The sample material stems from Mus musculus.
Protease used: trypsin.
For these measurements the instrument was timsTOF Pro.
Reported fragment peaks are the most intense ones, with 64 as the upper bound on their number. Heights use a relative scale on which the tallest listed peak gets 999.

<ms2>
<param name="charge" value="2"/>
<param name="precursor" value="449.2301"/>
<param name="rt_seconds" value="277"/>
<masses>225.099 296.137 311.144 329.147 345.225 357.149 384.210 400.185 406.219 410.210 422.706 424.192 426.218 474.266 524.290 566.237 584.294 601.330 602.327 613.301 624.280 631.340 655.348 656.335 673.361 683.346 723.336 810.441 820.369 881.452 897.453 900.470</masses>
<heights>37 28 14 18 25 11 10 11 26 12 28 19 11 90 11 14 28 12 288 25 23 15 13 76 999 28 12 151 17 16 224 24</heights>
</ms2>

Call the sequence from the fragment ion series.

Precursor neutral mass is 896.446 Da (m/z 449.2301, charge state 2+).

y ladder, read from the C-terminal end, beginning with water plus a proton (19.018):
y? 345.225: +326.207 = an unassigned stretch
y? 474.266: +129.041 = E
y? 602.327: +128.061 = Q
y? 673.361: +71.034 = A
Delta (MH+ - last y): 224.09 = a gap (could be H + S, in either order)

From the N-terminus, the b series, with one proton (1.007) as its origin:
b2 225.099: +224.092 = a gap (could be H + S, in either order)
b3 296.137: +71.038 = A
b4 424.192: +128.055 = Q
b6 624.280: +200.088 = a gap (could be A + E, in either order)
b7 723.336: +99.056 = V
Final b -> MH+ less water: 156.11 = R

Between the cleavages of b 624.280 and y 345.225, by the precursor mass: 71.04 = A

What the steps support is <gap 224.092>AQEAVR; they leave the rest open.

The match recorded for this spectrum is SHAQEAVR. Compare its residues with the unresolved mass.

224.092 Da is SH, whose residues add up to 224.091.
The peptide's calculated mass is 896.446 Da.

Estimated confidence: almost certain, 99%
Ion assignments:
m/z 225.099: b2+
m/z 296.137: b3+
m/z 329.147: internal AQE
m/z 345.225: y3+
m/z 400.185: internal AQEA
m/z 424.192: b4+
m/z 474.266: y4+
m/z 602.327: y5+
m/z 624.280: b6+
m/z 655.348: y6-H2O+
m/z 656.335: y6-NH3+
m/z 673.361: y6+
m/z 723.336: b7+
m/z 897.453: parent+